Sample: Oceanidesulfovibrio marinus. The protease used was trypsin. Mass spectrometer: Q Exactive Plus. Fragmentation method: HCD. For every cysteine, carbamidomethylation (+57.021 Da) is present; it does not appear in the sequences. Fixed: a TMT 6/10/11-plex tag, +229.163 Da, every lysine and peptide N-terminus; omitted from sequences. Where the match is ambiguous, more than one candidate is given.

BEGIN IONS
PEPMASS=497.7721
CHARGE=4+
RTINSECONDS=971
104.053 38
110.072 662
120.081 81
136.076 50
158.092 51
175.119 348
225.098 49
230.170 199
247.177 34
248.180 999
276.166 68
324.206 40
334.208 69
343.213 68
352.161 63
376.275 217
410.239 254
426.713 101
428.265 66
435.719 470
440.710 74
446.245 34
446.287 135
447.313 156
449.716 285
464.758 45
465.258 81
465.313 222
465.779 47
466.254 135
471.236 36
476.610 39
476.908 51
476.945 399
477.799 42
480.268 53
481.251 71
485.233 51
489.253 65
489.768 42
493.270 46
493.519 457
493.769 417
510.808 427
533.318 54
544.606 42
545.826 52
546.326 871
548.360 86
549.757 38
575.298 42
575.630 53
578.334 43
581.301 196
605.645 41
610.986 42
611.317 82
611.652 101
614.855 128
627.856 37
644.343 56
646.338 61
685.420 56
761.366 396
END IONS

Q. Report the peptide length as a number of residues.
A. Peptide length = 15 residues.

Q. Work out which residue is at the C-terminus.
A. Lysine, written K.

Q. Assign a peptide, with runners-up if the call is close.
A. DGSMTGQQVAVHTAK
Reliability: 99%

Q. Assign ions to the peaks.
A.
mz,ion
376.28,y1
447.31,y2
548.36,y3
685.42,y4
343.21,y4(2+)
428.27,y6(2+)
477.80,y7(2+)
489.25,b3
334.21,y4-H2O(2+)
533.32,y8-NH3(2+)
471.24,b3-H2O
493.27,precursor-H2O(4+)
493.52,precursor-NH3(4+)
104.05,M immonium
110.07,H immonium
230.17,cleaved tag
493.77,precursor-NH3(4+) iso1